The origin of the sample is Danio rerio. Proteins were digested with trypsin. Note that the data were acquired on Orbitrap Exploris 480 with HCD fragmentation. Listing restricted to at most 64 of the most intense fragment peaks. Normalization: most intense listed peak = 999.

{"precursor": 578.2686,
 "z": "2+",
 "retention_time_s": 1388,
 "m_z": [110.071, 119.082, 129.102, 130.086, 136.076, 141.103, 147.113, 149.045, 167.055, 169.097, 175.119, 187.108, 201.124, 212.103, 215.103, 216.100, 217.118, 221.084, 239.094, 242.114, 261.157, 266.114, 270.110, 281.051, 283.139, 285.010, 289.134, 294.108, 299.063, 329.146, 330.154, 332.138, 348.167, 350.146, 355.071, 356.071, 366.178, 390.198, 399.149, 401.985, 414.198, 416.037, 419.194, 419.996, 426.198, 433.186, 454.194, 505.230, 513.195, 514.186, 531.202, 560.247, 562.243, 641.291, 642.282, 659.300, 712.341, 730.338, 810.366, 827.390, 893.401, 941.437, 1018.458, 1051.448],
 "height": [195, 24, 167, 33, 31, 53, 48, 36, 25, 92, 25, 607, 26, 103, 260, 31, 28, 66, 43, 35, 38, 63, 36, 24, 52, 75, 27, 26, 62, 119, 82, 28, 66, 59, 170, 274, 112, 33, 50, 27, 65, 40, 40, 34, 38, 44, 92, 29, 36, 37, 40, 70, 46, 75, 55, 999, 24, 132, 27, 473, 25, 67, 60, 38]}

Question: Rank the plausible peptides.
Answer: {"DVNPAPGDENK": "99%"}

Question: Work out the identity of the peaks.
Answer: y1-H2O 129.102, y1-NH3 130.086, internal-PA-CO 141.103, y1 147.113, internal-PA 169.097, a2 187.108, internal-NP 212.103, b2 215.103, y2 261.157, internal-PGD 270.110, internal-NPA 283.139, b3 329.146, y6^2 330.154, y3 390.198, internal-PGDE 399.149, y8^2 414.198, b4 426.198, y4 505.230, internal-PGDEN 513.195, y5 562.243, y6-H2O 641.291, y6 659.300, y7 730.338, y8-NH3 810.366, y8 827.390, y9 941.437